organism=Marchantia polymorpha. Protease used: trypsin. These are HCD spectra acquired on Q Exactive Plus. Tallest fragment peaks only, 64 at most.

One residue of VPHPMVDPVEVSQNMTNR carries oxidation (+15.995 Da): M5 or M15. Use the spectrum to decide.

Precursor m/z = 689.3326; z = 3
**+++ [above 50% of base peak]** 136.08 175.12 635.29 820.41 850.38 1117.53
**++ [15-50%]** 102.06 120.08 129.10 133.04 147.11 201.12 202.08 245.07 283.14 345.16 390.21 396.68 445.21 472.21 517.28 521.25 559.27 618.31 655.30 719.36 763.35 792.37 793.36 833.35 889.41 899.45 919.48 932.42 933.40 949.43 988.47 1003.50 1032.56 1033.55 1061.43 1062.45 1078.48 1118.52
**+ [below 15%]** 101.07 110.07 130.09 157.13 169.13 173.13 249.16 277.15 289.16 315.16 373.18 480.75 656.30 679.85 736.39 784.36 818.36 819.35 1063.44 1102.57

The site is M5, and the peptide is written VPHPM(ox)VDPVEVSQNMTNR. Ion(s) y5 at 635.29, y7 at 850.38 and b10 at 1117.53: match for M5, no match for M15.

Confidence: 99%
Assignments: 101.07 Q immonium | 102.06 E immonium | 110.07 H immonium | 169.13 a2 | 175.12 y1 | 289.16 y2 | 315.16 int. VSQ | 373.18 y3-NH3 | 390.21 y3 | 396.68 b7++ | 445.21 b8++ | 521.25 y4 | 559.27 b10++ | 635.29 y5 | 763.35 y6 | 792.37 b7 | 818.36 y14++ | 833.35 y7-NH3 | 850.38 y7 | 889.41 b8 | 932.42 y8-NH3 | 949.43 y8 | 988.47 b9 | 1078.48 y9 | 1117.53 b10